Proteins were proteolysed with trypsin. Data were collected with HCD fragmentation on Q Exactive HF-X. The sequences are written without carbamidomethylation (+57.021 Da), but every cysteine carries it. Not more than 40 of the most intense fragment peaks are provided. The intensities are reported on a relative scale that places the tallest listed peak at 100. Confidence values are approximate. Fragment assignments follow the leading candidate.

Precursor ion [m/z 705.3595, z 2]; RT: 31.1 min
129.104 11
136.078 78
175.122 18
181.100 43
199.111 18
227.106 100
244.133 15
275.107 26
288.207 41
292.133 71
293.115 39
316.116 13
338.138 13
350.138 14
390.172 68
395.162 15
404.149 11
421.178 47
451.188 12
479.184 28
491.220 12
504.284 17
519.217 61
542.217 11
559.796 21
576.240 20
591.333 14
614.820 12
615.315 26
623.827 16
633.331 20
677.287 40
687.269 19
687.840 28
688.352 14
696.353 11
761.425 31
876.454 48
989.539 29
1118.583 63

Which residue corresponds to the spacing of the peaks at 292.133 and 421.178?
Observed difference: 129.045. Matching residue: glutamate (E). Residue mass: 129.043.

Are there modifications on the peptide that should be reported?
No modification to report.

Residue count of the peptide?
Peptide length = 11 residues.

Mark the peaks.
136.078 → immonium Y
175.122 → y1
244.133 → internal DK
275.107 → b2-NH3
288.207 → y2
292.133 → b2
404.149 → b3-NH3
421.178 → b3
504.284 → y4
559.796 → y9++
614.820 → y10-H2O++
615.315 → y5-H2O
623.827 → y10++
633.331 → y5
696.353 → precursor-H2O++
761.425 → y6
876.454 → y7
989.539 → y8
1118.583 → y9

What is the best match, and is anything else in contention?
YQEIDKESEIR - 0.99

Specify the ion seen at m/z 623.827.
Peak at m/z 623.827, assigned y10++: the last 10 residues (QEIDKESEIR), charge 2+.

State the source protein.
endopeptidase La (BTBSAS_30090, A0A1D2LHV6, Brochothrix thermosphacta), residues 78 to 88.